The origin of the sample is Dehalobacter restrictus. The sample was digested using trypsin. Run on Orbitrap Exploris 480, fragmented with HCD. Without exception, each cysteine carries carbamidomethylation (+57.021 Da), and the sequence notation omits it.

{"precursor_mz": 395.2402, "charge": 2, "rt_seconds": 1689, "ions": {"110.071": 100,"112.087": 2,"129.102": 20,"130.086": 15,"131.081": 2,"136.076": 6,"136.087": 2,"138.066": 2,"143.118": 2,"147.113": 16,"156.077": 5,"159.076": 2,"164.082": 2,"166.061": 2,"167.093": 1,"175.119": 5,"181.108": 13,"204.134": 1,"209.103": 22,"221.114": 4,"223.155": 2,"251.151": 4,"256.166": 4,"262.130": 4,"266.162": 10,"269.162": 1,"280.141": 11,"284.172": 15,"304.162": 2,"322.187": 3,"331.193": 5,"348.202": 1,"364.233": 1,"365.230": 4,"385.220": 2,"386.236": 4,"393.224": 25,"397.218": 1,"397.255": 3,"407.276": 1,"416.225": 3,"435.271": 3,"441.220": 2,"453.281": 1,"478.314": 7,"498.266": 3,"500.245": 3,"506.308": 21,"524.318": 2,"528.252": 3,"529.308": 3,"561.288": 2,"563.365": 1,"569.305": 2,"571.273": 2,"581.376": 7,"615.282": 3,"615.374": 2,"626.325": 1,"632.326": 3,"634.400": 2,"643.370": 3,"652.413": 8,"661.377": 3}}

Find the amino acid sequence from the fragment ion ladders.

Charge 2+ and m/z 395.2402 put the neutral mass of the precursor at 788.466 Da.

Beginning at water plus a proton (19.018), read the y ions from the C-terminus:
y1 147.113: +128.095 = K
y2 284.172: +137.059 = H
y3 397.255: +113.083 = L/I
y5 581.376: +184.121 = a gap, perhaps A + L/I
y6 652.413: +71.037 = A
MH+ minus the last y ion: 137.06 = H

b fragments, read from the N-terminus, starting with one proton (1.007):
b2 209.103: +208.096 = a gap, perhaps A + H
b3 280.141: +71.038 = A
b4 393.224: +113.083 = L/I
b5 506.308: +113.084 = L/I
b6 643.370: +137.062 = H
MH+ less water exceeds the last b ion by 128.09, corresponding to K

Answer: the peptide is HAAIIHK, with calculated mass 788.466 Da. Caveat: nothing in these steps tells L from I.

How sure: 0.99
Ions assigned:
110.07	imm(H)
129.10	y1-H2O
130.09	y1-NH3
147.11	y1
181.11	a2
209.10	b2
223.16	int(IH-CO)
251.15	int(IH)
256.17	int(AAI)
262.13	b3-H2O
266.16	y2-H2O
280.14	b3
284.17	y2
322.19	b6^2
364.23	int(IIH)
365.23	a4
386.24	precursor-H2O^2
393.22	b4
397.26	y3
435.27	int(AIIH)
478.31	a5
506.31	b5
581.38	y5
615.37	a6
643.37	b6
652.41	y6